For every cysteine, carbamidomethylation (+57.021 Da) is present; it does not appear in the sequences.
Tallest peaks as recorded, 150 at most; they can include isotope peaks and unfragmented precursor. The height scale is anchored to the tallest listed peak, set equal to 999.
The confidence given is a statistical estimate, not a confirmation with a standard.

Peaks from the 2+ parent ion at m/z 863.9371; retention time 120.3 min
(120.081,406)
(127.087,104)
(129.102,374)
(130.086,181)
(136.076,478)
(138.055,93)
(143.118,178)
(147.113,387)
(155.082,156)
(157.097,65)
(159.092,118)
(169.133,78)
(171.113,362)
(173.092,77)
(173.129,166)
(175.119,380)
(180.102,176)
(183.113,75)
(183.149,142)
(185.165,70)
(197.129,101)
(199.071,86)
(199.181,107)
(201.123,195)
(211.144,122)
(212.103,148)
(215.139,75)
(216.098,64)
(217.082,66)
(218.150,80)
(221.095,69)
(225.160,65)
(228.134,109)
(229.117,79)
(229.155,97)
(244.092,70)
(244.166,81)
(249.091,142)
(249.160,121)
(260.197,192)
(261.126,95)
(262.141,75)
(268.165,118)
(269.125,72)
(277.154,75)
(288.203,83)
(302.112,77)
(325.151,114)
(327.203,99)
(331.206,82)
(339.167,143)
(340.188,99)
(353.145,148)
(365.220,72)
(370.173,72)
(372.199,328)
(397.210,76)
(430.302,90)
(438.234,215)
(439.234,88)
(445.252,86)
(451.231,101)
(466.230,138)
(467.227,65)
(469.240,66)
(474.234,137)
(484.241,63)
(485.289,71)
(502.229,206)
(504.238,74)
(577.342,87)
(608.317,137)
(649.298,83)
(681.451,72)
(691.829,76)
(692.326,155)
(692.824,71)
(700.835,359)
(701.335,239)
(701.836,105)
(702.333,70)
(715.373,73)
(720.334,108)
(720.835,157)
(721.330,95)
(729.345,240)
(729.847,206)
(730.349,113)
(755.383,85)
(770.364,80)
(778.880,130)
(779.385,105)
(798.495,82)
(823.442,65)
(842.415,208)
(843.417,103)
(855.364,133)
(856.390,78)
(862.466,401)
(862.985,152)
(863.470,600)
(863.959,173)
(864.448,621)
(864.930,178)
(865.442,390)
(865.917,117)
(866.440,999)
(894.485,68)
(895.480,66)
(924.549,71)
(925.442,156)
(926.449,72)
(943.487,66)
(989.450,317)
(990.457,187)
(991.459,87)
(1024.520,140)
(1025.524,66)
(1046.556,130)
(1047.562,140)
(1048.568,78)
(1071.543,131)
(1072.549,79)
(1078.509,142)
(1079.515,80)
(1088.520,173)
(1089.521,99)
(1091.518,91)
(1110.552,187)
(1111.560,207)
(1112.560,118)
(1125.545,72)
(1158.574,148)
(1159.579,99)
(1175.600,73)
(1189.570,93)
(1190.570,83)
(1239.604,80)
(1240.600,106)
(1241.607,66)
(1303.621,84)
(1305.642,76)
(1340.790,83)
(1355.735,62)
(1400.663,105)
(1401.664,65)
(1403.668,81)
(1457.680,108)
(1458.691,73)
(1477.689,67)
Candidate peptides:
1) VAVGPNTVM(+15.99)SFYNGVR: confident
Chemical formula: C76H119N21O23S
Precursor error: +5.1 ppm
Share of listed intensity explained: 33%
From protein: Histone-lysine N-methyltransferase SETD7 (SETD7, Q8WTS6)
Position in protein: 234-249
Species: Homo sapiens
Residues the ladder does not order: V1-A2, G14-V15
Labelled peaks: 120.081 is immonium F | 136.076 is immonium Y | 143.118 is a2 | 171.113 is b2 | 175.119 is y1 | 228.134 is AVG internal | 269.125 is GPN internal | 327.203 is b4 | 331.206 is y3 | 370.173 is GPNT internal | 445.252 is y4 | 608.317 is y5 | 691.829 is y12-H2O^2 | 692.326 is y12-NH3^2 | 692.824 is y12-NH3^2 isotope | 700.835 is y12^2 | 701.335 is y12^2 isotope | 701.836 is y12^2 2nd isotope | 702.333 is y12^2 3rd isotope | 720.334 is y13-H2O^2 | 720.835 is y13-NH3^2 | 729.345 is y13^2 | 729.847 is y13^2 isotope | 730.349 is y13^2 2nd isotope | 755.383 is y6 | 770.364 is y14-NH3^2 | 778.880 is y14^2 | 779.385 is y14^2 isotope | 842.415 is y7 | 843.417 is y7 isotope | 989.450 is y8 | 990.457 is y8 isotope | 991.459 is y8 2nd isotope | 1024.520 is y9-CH4SO | 1025.524 is y9-CH4SO isotope | 1088.520 is y9 | 1089.521 is y9 isotope | 1189.570 is y10 | 1190.570 is y10 isotope | 1239.604 is y11-CH4SO | 1240.600 is y11-CH4SO isotope | 1241.607 is y11-CH4SO 2nd isotope | 1303.621 is y11 | 1400.663 is y12 | 1401.664 is y12 isotope | 1457.680 is y13 | 1458.691 is y13 isotope

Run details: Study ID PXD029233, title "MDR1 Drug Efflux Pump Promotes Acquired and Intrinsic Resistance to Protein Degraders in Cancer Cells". Sample organism: Homo sapiens. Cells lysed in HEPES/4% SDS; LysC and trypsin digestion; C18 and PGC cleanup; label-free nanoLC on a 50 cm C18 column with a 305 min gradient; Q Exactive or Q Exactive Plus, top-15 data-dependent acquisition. Sample details: strain: SUM159; material: cancer cells; resistance: MZ1-resistant; extract: total proteome. Proteins were cut into peptides with trypsin. Frag. method: HCD.